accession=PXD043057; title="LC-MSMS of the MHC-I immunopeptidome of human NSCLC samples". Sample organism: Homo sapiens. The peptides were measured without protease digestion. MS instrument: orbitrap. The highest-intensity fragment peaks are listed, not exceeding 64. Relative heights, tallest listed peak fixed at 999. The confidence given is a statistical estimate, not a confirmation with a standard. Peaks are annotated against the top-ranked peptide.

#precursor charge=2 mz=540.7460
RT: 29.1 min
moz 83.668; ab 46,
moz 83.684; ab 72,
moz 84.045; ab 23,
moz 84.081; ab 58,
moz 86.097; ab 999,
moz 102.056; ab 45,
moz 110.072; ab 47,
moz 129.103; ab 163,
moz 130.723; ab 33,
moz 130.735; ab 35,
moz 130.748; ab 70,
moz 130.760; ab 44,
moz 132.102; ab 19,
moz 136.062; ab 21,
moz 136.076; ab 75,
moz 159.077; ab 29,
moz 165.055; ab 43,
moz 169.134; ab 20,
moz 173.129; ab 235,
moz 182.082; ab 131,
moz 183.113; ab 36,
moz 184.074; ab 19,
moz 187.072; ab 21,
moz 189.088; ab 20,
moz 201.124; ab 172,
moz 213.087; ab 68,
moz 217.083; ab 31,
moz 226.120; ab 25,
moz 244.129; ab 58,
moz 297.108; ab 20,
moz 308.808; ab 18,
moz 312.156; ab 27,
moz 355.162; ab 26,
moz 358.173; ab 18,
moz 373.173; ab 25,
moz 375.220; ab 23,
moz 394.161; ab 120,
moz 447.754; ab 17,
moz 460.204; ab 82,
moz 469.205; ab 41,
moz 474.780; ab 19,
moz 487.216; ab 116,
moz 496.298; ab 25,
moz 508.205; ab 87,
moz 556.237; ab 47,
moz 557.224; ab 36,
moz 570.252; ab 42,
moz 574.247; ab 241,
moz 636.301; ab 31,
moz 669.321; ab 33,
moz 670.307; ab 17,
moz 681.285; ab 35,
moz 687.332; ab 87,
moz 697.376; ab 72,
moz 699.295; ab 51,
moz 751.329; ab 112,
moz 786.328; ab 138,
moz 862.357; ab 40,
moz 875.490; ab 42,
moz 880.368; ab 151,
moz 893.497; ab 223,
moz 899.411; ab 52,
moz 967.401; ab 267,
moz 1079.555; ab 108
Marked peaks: {"y1 +Y": 182.082, "y2 +D": 297.108, "y3 +P": 394.161, "y4 +N": 508.205, "y5 +K": 636.301, "y6 +D": 751.329, "y7 +E": 880.368, "y8 +S": 967.401, "b2 +IS": 201.124, "b6": 687.332, "b8 +PD": 899.411, "y7-H2O": 862.357, "b2-H2O": 183.113, "b3-H2O": 312.156, "b6-H2O": 669.321, "b6-NH3": 670.307, "a2": 173.129, "internal-SE-CO": 189.088, "internal-PD": 213.087, "internal-SE": 217.083, "internal-DK": 244.129, "internal-EDK-H2O": 355.162, "internal-DKN": 358.173, "internal-EDK": 373.173, "internal-SEDK": 460.204, "internal-EDKN": 487.216, "imm(E-H2O)": 84.045, "imm(K-NH3)": 84.081, "imm(L/I)": 86.097, "imm(E)": 102.056, "imm(Y)": 136.076}
Peptide call: ISEDKNPDY, 99%
PTMs: none; Calculated monoisotopic mass: 1079.4771 Da; Precursor mass error: +0.3 ppm; Bond coverage: 8 of 8; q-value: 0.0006; Protein: Junction plakoglobin (JUP, P14923); Residues: 652-660; Species: Homo sapiens